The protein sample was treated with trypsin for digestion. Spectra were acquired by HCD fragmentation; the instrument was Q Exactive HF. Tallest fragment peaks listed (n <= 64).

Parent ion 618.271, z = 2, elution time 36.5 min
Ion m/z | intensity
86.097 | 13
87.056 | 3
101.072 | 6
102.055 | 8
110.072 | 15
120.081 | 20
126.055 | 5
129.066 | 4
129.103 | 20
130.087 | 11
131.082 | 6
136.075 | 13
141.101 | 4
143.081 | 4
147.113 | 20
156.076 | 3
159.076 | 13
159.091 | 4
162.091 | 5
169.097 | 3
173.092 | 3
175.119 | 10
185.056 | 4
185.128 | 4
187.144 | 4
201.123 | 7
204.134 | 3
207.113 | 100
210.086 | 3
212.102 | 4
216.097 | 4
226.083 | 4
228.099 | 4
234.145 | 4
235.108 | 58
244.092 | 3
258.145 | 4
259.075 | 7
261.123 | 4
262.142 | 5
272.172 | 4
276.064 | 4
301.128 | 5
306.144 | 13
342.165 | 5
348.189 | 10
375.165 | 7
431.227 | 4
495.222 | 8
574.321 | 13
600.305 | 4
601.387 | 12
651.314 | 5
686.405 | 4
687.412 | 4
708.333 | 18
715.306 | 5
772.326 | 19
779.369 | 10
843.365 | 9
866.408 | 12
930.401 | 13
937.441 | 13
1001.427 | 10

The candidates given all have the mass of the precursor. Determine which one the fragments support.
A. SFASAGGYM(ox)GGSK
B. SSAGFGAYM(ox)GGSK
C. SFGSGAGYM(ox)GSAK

A, peptide SFASAGGYM(ox)GGSK.

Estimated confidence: 0.99
Peak identities:
m/z 101.07: int. AG-CO
m/z 120.08: Imm-F
m/z 129.07: int. AG
m/z 129.10: y1-H2O
m/z 130.09: y1-NH3
m/z 131.08: int. AS-CO
m/z 136.08: Imm-Y
m/z 147.11: y1
m/z 159.08: int. AS
m/z 207.11: a2
m/z 216.10: int. SAG
m/z 234.15: y2
m/z 235.11: b2
m/z 306.14: b3
m/z 348.19: y4
m/z 375.17: b4-H2O
m/z 431.23: y5-CH4SO
m/z 495.22: y5
m/z 708.33: y8-CH4SO
m/z 715.31: y7
m/z 772.33: y8
m/z 779.37: y9-CH4SO
m/z 843.37: y9
m/z 930.40: y10
m/z 937.44: y11-CH4SO
m/z 1001.43: y11